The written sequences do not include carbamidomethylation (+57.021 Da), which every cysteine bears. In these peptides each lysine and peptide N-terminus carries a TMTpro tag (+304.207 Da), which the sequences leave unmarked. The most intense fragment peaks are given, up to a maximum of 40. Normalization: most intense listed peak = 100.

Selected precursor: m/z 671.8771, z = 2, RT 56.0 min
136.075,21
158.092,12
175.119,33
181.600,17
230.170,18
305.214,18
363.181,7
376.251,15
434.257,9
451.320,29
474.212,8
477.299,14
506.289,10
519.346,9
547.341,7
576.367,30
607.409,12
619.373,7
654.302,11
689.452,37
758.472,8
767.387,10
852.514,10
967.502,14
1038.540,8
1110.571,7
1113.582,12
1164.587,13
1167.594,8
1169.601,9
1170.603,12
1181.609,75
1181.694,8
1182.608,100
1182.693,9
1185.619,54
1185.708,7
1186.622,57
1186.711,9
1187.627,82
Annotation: 689.452 [b4], 175.119 [y1], 576.367 [b3], 136.075 [Imm-Y], 305.214 [whole tag], 376.251 [b1], 477.299 [b2], 967.502 [y8], 158.092 [y1-NH3], 654.302 [y5], 852.514 [b5], 767.387 [y6], 474.212 [y4-NH3], 363.181 [y3]
Peptide: ATVLYQGMR
Confidence in the match: 99%
Theoretical neutral mass: 1341.7399 Da
Intensity explained: 29%
Bond coverage: 7 of 8
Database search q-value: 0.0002
Order not fixed by the main ion series: G7-M8

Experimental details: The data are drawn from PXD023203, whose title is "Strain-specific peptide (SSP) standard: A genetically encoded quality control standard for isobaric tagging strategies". Taxon: Mus musculus. Conditions of this sample: material: liver; mixed channels: liver from 8 mouse strains (129S1/SvImJ, A/J, C57BL/6J, CAST/EiJ, NOD/ShiLtJ, NZO/HlLtJ, PWK/PhJ, WSB/EiJ). For digestion, trypsin was used. Mass spectrometer: Orbitrap Eclipse. Fragmentation method: HCD.